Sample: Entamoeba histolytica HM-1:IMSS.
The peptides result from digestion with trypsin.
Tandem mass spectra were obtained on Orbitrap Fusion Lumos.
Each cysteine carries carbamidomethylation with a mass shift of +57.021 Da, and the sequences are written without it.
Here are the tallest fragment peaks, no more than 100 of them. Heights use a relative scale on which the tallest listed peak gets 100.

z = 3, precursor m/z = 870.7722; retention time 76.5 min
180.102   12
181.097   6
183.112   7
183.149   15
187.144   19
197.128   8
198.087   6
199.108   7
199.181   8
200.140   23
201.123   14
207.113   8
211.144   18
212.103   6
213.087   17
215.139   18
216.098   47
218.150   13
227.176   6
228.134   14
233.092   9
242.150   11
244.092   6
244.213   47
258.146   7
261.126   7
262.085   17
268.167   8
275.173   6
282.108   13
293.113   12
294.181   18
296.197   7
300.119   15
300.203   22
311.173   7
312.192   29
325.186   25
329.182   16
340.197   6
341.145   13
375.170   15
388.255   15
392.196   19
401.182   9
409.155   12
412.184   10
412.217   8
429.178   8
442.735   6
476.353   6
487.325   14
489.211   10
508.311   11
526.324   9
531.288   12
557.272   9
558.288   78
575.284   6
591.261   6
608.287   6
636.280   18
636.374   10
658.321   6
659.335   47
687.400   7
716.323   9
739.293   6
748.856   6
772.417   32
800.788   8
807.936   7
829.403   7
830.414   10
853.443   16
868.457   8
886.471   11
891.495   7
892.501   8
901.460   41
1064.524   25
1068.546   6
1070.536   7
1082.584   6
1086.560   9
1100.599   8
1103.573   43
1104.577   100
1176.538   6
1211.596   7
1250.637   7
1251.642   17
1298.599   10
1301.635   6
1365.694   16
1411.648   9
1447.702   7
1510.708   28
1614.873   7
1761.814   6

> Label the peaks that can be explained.
m/z 218.150: y(2) +AK
m/z 558.288: y(5) +PNE
m/z 659.335: y(6) +T
m/z 772.417: y(7) +L
m/z 901.460: y(8) +E
m/z 1064.524: y(9) +Y
m/z 1211.596: y(10) +F
m/z 1510.708: y(13) +PDS
m/z 215.139: b(2) +IT
m/z 312.192: b(3) +P
m/z 526.324: b(5) +LT
m/z 1100.599: b(10)
m/z 200.140: y(2)-H2O
m/z 201.123: y(2)-NH3
m/z 329.182: y(3)-H2O
m/z 197.128: b(2)-H2O
m/z 294.181: b(3)-H2O
m/z 508.311: b(5)-H2O
m/z 1082.584: b(10)-H2O
m/z 187.144: a(2)
m/z 282.108: PDS-H2O internal
m/z 300.119: PDS internal
m/z 325.186: PVQ internal
m/z 341.145: PNE internal
m/z 412.184: PNEA internal
m/z 412.217: PVQS internal
m/z 575.284: PVQSY internal
m/z 636.374: PLTPVQ internal
m/z 739.293: PDSFYE internal

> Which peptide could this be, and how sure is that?
1. ITPLTPVQSYPDSFYELTPNEAK (confident, 99%)
Probable second peptide in the scan: NLM(+15.99)NFPDGFAEVLQK [z=2] - b(2) 228.134, y(2) 275.173, b(3) 375.170, y(3) 388.255, y(4) 487.325, b(4) 489.211, b(5) 636.280, y(6) 687.400, y(8) 891.495, y(10) 1103.573, y(11) 1250.637